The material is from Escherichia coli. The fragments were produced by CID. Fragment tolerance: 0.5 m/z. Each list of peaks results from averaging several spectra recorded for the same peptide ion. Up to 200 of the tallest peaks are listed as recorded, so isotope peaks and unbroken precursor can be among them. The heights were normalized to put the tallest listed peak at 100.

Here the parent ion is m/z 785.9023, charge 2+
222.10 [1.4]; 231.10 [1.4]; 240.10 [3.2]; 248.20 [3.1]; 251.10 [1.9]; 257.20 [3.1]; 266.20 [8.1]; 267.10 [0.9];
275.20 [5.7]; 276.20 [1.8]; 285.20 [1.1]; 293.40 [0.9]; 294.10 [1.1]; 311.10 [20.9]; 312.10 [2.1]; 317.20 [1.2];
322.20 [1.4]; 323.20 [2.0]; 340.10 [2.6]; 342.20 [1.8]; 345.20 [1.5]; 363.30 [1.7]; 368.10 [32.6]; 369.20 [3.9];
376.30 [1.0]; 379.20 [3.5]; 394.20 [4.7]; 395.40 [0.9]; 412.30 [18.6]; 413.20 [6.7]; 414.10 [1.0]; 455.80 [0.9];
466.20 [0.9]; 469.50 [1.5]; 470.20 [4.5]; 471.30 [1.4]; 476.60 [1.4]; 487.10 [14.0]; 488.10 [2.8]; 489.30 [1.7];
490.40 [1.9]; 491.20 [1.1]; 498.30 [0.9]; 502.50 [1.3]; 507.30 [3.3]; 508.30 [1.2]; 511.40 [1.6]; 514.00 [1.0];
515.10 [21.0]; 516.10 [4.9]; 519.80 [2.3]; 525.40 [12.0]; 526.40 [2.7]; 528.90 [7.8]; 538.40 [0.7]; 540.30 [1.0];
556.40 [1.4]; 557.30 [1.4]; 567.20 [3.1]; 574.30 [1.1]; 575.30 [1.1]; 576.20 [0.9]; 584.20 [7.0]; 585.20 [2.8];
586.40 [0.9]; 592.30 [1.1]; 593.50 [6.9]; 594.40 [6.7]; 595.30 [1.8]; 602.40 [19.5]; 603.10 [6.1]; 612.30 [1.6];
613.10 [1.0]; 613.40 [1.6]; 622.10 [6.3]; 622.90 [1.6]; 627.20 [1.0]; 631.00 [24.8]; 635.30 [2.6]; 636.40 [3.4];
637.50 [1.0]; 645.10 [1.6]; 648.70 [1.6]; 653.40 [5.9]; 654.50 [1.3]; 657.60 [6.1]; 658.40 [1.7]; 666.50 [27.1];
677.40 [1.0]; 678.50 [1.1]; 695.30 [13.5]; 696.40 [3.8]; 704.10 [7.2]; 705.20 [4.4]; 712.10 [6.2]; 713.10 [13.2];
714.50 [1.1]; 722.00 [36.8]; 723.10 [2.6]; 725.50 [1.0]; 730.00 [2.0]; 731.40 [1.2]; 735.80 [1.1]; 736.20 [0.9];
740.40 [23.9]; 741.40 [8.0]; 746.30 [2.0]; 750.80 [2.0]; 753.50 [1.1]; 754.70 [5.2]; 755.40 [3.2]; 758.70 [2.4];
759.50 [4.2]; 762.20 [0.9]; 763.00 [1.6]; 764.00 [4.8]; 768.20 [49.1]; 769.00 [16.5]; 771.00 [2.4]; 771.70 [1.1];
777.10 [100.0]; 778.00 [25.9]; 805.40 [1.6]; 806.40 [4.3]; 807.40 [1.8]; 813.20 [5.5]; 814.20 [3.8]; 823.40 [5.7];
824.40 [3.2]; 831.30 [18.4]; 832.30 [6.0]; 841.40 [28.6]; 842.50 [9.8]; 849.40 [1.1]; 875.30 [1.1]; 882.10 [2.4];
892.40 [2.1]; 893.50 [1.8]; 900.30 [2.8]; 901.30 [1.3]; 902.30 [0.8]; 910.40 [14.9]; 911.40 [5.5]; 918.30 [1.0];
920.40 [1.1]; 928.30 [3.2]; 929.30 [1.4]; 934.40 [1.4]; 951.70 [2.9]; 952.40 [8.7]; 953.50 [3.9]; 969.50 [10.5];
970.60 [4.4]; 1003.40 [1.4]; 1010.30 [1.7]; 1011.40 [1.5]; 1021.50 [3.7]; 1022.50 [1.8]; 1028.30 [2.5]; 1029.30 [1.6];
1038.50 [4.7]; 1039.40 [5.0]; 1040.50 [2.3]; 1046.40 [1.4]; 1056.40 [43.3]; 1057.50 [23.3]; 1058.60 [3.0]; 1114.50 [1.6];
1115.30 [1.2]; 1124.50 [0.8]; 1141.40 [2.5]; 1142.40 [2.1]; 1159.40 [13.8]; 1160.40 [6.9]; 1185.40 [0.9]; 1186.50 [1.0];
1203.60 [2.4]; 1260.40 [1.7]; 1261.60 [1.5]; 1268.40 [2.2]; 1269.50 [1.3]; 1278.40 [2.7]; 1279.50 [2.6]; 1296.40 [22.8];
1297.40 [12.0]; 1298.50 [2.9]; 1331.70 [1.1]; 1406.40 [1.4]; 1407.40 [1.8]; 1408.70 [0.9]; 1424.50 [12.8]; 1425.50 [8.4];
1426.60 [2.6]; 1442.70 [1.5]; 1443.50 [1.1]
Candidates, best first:
1. Q(pyro)QAGFSQTSQIHKK: very high, 99%
Modified residues: cyclisation to pyroglutamate on Q1; Formula: C68H107N21O22; Calculated monoisotopic mass: 1569.7900 Da; Share of listed intensity explained: 59%; Stretches of unproven order: Q1-Q2
Peak assignments:
- y2, 275.20
- y3, 412.30
- y4, 525.40
- y5, 653.40
- y6, 740.40
- y7, 841.40
- y8, 969.50
- y9, 1056.40
- y10, 1203.60
- y11^2, 631.00
- y12^2, 666.50
- b2, 240.10
- b3, 311.10
- b4, 368.10
- b5, 515.10
- b8, 831.30
- b11, 1159.40
- b12, 1296.40
- b13, 1424.50
- y2-18, 257.20
- y3-18, 394.20
- y4-18, 507.30
- y5-18, 635.30
- y5-17, 636.40
- y7-18, 823.40
- y8-17, 952.40
- y9-18, 1038.50
- b6-18, 584.20
- b8-18, 813.20
- b9-18, 900.30
- b10-18, 1028.30
- b11-18, 1141.40
- a4, 340.10
- a5, 487.10
- y10^2 or b6, 602.40
- b7-17 or b13^2, 713.10
- parent-18^2, 777.10
- b4+i, 369.20
- y3-18+i, 395.40
- y3+i, 413.20
- y4-18+i, 508.30
- b5+i, 516.10
- y4+i, 526.40
- y5-17+i, 637.50
- y5+i, 654.50
- y6+i, 741.40
- b8+i, 832.30
- y7+i, 842.50
- y8-17+i, 953.50
- y8+i, 970.60
- b10-18+i, 1029.30
- y9+i, 1057.50
- b11+i, 1160.40
- b12+i, 1297.40
- b13+i, 1425.50